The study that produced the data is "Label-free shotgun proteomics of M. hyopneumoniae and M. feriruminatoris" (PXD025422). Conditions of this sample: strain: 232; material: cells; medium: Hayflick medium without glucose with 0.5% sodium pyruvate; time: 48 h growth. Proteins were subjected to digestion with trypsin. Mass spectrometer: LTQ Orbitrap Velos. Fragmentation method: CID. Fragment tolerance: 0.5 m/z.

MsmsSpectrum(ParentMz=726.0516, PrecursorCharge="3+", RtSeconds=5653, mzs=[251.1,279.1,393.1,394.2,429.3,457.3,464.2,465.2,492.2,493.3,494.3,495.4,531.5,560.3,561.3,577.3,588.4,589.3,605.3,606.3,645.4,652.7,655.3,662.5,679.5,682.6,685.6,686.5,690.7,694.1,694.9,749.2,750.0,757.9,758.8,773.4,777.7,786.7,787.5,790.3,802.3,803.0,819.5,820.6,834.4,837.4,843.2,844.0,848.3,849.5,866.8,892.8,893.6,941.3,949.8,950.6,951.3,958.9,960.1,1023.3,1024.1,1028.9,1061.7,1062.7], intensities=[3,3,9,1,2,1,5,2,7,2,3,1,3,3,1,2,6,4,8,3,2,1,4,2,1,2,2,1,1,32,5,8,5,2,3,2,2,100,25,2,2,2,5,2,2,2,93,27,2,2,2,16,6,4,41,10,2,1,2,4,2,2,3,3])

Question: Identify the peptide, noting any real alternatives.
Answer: MFNVLGQPIDGGKPLDSFIK
Confidence: secure

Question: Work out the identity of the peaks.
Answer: y4 = 494.3, y7 = 819.5, y10 = 1061.7, y10++ = 531.5, y13++ = 694.1, y14++ = 757.9, y15++ = 786.7, y16++ = 843.2, y17++ = 892.8, y18++ = 949.8, b2 = 279.1, b3 = 393.1, b4 = 492.2, b5 = 605.3, b5-NH3 = 588.4, a2 = 251.1, a5 = 577.3, b3 isotope = 394.2, b4 isotope = 493.3, y7 isotope = 820.6, y10 isotope = 1062.7

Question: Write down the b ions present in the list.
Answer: b2, b3, b4 and b5.

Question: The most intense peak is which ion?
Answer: m/z 786.7 is assigned as y15++, that is, the last 15 residues (GQPIDGGKPLDSFIK), charge 2+.